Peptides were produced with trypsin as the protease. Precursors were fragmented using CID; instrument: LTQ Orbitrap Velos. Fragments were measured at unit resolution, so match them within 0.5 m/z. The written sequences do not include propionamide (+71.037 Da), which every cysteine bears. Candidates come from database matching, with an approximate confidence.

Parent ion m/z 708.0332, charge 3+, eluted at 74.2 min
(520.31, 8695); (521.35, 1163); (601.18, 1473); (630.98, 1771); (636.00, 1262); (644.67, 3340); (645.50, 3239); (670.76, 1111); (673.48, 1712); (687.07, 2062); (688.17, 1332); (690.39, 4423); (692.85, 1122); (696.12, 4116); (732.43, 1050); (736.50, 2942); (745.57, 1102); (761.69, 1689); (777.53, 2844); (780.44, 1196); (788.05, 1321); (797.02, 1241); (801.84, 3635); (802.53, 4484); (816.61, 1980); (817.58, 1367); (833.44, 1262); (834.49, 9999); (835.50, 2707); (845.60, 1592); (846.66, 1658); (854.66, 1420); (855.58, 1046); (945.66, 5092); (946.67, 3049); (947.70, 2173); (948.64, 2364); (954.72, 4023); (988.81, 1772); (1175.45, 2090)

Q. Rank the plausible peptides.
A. TIEAWMTVENIGSGIPLYK (99%)

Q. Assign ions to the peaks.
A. {"520.31": "y4", "690.39": "y6", "777.53": "y7", "834.49": "y8", "696.12": "y13(2+)", "761.69": "y14(2+)", "854.66": "y15(2+)", "954.72": "y17(2+)", "601.18": "b5", "732.43": "b6", "833.44": "b7", "1175.45": "b10", "644.67": "b11(2+)", "745.57": "b14(2+)", "801.84": "b15(2+)", "988.81": "b18(2+)", "687.07": "y13-18(2+)", "845.60": "y15-18(2+)", "636.00": "b11-18(2+)", "736.50": "b14-18(2+)", "673.48": "b12(2+) or y6-17", "521.35": "y4 M+1", "835.50": "y8 M+1"}

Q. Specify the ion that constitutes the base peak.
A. It is y8 at m/z 834.49: the last 8 residues (GSGIPLYK), charge 1+.

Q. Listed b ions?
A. b5, b6, b7, b10, b11, b14, b15 and b18.